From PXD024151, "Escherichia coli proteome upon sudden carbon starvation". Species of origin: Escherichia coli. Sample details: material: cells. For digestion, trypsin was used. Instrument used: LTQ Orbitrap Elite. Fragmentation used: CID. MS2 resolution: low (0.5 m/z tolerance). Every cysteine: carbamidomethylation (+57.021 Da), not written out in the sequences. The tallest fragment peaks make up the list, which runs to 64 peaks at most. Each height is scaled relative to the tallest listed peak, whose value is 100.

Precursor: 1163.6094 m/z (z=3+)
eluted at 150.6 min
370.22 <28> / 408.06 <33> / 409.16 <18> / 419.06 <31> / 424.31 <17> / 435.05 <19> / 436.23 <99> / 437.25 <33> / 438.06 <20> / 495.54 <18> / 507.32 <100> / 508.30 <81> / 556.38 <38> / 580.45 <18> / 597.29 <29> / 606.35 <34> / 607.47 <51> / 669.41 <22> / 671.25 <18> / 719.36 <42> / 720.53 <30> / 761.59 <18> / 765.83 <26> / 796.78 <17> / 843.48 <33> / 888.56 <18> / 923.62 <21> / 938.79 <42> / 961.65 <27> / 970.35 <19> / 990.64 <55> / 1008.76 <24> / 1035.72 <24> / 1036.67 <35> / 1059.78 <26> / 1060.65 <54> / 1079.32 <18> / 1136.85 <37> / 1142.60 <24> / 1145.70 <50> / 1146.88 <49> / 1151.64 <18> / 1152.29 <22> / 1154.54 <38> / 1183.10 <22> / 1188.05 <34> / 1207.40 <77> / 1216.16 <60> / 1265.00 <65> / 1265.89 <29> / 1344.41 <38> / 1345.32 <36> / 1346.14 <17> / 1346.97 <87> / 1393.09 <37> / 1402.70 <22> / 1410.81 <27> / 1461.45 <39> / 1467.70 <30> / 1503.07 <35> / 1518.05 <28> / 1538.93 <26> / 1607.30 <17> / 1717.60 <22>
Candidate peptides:
- AVGWAALQ[Deamidated]YVQPGTIVGVGTGSTAAHFIDALGTMK, probability 0.20
- AVGWAALQYVQ[Deamidated]PGTIVGVGTGSTAAHFIDALGTMK, probability 0.05
Neutral mass: 3487.806 Da
Interpreted peaks for the first candidate: 436.23 (y(4)) | 1265.00 (y(26)^2+) | 1060.65 (b(10)) | 556.38 (b(6)) | 1503.07 (y(30)^2+) | 437.25 (y(4) 13C) | 843.48 (y(26)^3+) | 1467.70 (y(29)^2+) | 1410.81 (y(28)^2+) | 961.65 (b(9)) | 669.41 (b(7))